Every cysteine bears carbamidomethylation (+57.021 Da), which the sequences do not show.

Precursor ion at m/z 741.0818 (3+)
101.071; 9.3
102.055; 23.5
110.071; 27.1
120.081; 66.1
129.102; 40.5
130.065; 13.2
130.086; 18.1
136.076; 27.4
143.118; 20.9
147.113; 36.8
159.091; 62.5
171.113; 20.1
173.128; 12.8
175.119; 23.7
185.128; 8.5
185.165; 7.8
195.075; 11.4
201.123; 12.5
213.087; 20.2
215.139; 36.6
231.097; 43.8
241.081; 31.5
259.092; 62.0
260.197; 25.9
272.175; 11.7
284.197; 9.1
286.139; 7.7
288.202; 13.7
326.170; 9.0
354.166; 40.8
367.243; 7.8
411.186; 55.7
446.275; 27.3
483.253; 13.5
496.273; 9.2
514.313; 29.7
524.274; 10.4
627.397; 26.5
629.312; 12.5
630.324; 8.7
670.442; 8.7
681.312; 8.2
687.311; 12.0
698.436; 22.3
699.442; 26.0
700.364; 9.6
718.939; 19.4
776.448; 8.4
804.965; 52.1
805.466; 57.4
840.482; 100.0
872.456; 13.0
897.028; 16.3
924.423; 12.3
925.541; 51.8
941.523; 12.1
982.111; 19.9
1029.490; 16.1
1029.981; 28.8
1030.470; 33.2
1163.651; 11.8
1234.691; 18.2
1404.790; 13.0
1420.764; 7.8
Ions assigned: y1 +K 147.11; y2 +I 260.20; y3 +W 446.28; y8 941.52; y12++ 718.94; y13++ +D 776.45; y14++ +G 804.97; y15++ +A 840.48; y16++ +L 897.03; y17++ +G 925.54; b2 +EE 259.09; y1-H2O 129.10; y1-NH3 130.09; b2-H2O 241.08; b3-H2O 354.17; b4-H2O 411.19; b5-H2O 524.27; a1 102.06; a2 231.10; int. LG-CO 143.12; int. LG 171.11; int. LA 185.13; int. LGL 284.20; int. GDL 286.14; int. LRP 367.24; immonium W 159.09; y14++ isotope 805.47
Peptide: EELGLAGDLILRPNNGIWIK
Assignment confidence: 99%
Alternative assignments: none close
Mods: none
Formula: C101H165N27O29
Calculated monoisotopic mass: 2220.2267 Da
Mass error: -1.4 ppm
Share of listed intensity explained: 57%
Bonds covered: 11 of 19
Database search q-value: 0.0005
Measured neutral mass: 2220.224 Da

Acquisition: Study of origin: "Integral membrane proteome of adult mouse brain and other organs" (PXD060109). The material is from Mus musculus. Conditions of this sample: genotype: wild type; material: lung; extract: integral membrane fraction (carbonate-extracted); time: adult. The protein sample was treated with trypsin for digestion.